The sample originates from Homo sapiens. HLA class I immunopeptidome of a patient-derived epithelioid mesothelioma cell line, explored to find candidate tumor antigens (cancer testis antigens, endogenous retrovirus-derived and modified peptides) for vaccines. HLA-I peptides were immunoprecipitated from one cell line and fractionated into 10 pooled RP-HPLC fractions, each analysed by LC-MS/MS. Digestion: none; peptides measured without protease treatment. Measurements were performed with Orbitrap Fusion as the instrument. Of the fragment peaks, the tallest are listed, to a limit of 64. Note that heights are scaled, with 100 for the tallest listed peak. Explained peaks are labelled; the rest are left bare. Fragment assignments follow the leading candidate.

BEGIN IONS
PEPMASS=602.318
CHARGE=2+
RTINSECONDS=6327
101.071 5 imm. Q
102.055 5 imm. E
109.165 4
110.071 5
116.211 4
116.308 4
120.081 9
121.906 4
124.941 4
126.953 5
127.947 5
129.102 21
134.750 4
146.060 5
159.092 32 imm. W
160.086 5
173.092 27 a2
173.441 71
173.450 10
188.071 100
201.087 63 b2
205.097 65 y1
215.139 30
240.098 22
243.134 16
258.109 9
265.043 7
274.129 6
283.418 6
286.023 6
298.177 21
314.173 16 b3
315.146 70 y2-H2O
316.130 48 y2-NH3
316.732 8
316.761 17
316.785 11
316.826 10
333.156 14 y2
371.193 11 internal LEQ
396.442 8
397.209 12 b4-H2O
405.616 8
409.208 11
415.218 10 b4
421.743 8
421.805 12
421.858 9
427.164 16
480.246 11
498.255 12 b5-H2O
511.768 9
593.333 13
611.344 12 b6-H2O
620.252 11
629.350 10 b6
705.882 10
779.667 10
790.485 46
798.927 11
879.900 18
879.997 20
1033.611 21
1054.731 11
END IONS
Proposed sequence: AELTTLLEQW (confidence 99%)
Elemental formula: C55H86N12O18; Theoretical neutral mass: 1202.6183 Da; Intensity explained: 37%; Backbone bonds with an ion: 6 of 9; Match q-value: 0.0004; Precursor neutral mass: 1202.621 Da